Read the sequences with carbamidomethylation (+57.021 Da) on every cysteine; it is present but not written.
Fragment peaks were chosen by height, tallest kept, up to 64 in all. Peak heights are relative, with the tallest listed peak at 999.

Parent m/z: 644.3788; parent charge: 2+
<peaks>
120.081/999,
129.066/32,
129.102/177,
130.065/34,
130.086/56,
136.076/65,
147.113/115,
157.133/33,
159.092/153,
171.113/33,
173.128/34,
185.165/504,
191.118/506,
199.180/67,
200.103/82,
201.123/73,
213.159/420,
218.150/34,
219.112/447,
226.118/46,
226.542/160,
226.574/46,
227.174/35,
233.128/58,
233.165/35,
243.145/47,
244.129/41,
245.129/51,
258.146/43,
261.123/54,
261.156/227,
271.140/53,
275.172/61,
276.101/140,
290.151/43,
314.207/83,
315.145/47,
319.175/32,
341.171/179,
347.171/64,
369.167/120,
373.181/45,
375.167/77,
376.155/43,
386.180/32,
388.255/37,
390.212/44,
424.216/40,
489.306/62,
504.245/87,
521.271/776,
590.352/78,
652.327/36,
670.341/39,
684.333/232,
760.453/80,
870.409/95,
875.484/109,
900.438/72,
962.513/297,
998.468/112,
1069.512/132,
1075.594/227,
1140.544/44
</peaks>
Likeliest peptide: VLLSDGLTTIQK, 0.99
Mods: none
Elemental formula: C57H102N14O19
Precursor error: -1.2 ppm
Cleavages seen: 9 of 11
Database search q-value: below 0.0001
Protein match: PEGA domain-containing protein (Ferpe_2034, H9UEY8)
Species: Fervidobacterium pennivorans
Neutral mass: 1286.743 Da
Order not shown by the fragments: V1-L2, G6-L7
Peak assignments: y1-H2O = 129.102 | y1-NH3 = 130.086 | y1 = 147.113 | a2 = 185.165 | b2 = 213.159 | y2-NH3 = 258.146 | y2 = 275.172 | int LLS = 314.207 | y3 = 388.255 | y4 = 489.306 | y5 = 590.352 | y7 = 760.453 | y8 = 875.484 | y9 = 962.513 | y10 = 1075.594

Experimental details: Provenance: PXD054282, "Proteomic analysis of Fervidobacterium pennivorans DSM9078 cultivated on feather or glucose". The sample under study is from Fervidobacterium pennivorans DSM 9078. The sample: strain: DSM 9078; genome: CP003260. The protein sample was treated with trypsin for digestion. The instrument used was Orbitrap Exploris 480.